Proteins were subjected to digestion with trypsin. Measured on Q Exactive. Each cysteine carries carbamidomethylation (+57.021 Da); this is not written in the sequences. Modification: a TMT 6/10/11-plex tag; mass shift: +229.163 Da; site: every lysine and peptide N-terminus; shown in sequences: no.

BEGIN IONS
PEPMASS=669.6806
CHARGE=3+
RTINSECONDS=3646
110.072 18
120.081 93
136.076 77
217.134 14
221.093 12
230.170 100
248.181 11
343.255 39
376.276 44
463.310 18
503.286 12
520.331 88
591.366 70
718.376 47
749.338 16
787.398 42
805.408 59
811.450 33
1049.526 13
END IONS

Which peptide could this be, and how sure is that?
ICSQSPFFGYAGSK, 99%

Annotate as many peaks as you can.
230.170  cleaved tag
120.081  imm(F)
520.331  y3
136.076  imm(Y)
591.366  y4
805.408  b5
718.376  b4
376.276  y1
787.398  b5-H2O
343.255  b1
811.450  y6
463.310  y2
1049.526  b7
221.093  internal GY
503.286  b2

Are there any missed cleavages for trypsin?
Missed cleavages: none.

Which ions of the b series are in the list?
b1, b2, b4, b5 and b7.

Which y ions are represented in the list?
y1, y2, y3, y4 and y6.

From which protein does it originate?
long-chain-fatty-acid--CoA ligase (slc27a6, A0A8M1NBM6), residues 427 to 440.